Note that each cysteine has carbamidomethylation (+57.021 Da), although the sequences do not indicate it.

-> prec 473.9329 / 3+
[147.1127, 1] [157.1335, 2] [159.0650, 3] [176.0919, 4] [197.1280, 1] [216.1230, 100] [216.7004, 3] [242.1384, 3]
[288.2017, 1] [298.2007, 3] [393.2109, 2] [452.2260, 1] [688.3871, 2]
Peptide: unidentified
Precursor neutral mass: 1418.777 Da

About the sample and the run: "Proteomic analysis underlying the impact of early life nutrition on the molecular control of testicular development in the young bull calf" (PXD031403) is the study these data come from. The sample material stems from Bos taurus. Sample details: material: testes parenchyma. Digestion was done with trypsin. How were the spectra acquired? On Q Exactive, using HCD.